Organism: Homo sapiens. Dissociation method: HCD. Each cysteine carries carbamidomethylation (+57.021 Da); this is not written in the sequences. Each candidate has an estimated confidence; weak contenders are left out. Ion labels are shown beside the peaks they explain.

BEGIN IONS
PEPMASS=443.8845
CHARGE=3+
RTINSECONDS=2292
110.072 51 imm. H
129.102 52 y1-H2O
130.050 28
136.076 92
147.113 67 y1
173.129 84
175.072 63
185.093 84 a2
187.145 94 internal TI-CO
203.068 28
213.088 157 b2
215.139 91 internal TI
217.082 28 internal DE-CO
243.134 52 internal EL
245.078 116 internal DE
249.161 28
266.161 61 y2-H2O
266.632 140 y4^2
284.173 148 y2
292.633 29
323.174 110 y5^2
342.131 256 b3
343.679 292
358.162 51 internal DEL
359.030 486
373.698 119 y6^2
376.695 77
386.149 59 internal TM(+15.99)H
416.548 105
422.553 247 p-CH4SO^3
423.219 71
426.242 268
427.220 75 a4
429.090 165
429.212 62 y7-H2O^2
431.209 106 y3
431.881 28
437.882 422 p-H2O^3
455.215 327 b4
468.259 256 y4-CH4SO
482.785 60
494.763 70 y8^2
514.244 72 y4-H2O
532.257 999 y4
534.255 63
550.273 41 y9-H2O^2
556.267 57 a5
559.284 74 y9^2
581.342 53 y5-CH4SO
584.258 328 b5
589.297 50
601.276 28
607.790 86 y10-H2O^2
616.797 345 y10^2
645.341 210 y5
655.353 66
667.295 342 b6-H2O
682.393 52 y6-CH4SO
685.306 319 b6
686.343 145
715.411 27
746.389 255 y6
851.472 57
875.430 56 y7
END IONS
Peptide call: PDELETITM(+15.99)HK
Conf.: 0.99
Modified residues: oxidation on M9; Chemical formula: C56H92N14O21S; Calculated monoisotopic mass: 1328.6282 Da; Precursor error: +2.6 ppm; Bond coverage: 10 of 10; Protein: UDP-glucose:glycoprotein glucosyltransferase 1 (UGGT1, Q9NYU2); Organism: Homo sapiens